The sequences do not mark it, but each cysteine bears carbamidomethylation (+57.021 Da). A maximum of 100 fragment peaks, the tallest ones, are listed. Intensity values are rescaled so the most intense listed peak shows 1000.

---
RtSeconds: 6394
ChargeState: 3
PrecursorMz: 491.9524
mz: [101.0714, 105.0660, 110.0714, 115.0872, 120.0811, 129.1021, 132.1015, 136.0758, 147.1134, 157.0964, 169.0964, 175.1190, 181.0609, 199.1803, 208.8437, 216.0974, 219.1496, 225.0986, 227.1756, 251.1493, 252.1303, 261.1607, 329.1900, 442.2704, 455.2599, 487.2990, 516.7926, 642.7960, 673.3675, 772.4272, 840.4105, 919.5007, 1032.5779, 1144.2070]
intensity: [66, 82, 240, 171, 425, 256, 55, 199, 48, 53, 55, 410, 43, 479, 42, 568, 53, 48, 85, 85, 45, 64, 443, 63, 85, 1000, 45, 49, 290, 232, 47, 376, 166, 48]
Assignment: LLSQIFVADPSKR
Posterior probability: 0.99
Modified residues: none
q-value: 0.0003
Measured neutral mass: 1472.835 Da
Order taken from the database: S3-Q4, A8-D9, P10-K12
Fragment ions: 175.1190: y1 +R, 487.2990: y4 +PSK, 673.3675: y6 +AD, 772.4272: y7 +V, 919.5007: y8 +F, 1032.5779: y9 +I, 516.7926: y9++, 227.1756: b2 +LL, 442.2704: b4 +SQ, 199.1803: a2, 216.0974: int(SQ), 261.1607: int(IF), 101.0714: imm Q, 120.0811: imm F

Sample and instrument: The sample was digested using trypsin. Spectra were acquired on Q Exactive.